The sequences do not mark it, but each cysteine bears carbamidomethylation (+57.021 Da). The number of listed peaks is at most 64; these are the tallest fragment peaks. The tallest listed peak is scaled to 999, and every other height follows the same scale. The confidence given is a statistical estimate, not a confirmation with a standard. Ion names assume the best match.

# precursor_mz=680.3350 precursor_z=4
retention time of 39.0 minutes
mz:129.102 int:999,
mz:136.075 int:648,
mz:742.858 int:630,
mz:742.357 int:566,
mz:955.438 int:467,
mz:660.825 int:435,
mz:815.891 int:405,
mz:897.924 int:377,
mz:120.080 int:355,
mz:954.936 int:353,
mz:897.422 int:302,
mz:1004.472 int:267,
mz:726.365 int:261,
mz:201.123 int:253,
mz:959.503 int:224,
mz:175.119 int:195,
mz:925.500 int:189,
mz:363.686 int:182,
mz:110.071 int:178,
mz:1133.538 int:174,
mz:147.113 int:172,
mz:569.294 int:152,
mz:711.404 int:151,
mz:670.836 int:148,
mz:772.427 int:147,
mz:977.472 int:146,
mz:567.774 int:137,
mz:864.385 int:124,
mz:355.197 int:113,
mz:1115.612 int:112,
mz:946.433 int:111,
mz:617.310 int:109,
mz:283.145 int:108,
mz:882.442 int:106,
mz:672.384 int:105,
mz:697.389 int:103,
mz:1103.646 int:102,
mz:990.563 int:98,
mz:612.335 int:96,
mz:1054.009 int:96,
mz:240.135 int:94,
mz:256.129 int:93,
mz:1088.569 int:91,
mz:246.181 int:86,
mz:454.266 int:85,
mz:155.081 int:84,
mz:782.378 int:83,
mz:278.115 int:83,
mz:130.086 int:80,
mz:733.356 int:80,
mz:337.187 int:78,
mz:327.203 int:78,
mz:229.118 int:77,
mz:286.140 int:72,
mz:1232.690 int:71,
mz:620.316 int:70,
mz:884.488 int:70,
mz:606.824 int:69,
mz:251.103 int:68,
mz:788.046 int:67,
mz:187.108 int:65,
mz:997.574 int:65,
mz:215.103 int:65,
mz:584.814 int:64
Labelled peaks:
y1	175.12
y5	726.37
y5^2	363.69
y9^2	567.77
y10^2	617.31
y11^2	660.83
y12^2	742.36
y13^2	815.89
y14^2	897.42
y15^2	954.94
y16^2	1004.47
y17^2	1054.01
y20^3	788.05
b2	229.12
b4	454.27
b6	612.34
b7	711.40
b9	925.50
b10	1088.57
y12-H2O^2	733.36
a2	201.12
internal PG	155.08
internal SV	187.11
internal VD	215.10
internal YS	251.10
internal PGT	256.13
internal PGTV	355.20
internal PGTVVD	569.29
Imm-H	110.07
Imm-F	120.08
Imm-Y	136.08
y12^2 13C	742.86
y14^2 13C	897.92
y15^2 13C	955.44
Peptide: DIKPGTVVDYFYSVHVGDHEERR
How sure: confident, 99%
Mods: none
Monoisotopic mass: 2717.3198 Da
Precursor error: -3.3 ppm
Measured neutral mass: 2717.311 Da
Likely co-fragmented peptide: KEIQINIFEVK, charge 2, m/z 680.89; its peaks: y1 147.11, y2 246.18, y8 990.56, y9 1103.65, b9 1115.61, y10 1232.69

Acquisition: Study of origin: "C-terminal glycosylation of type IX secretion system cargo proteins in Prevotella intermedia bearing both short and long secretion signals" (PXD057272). Organism: Prevotella intermedia ATCC 25611 = DSM 20706. Recorded for this sample: strain: ATCC 25611; medium: brain-heart infusion and tryptic soy broth with hemin, vitamin K and cysteine; time: 24 h growth. The protein sample was treated with trypsin for digestion. Analysis was carried out on Orbitrap Fusion Lumos.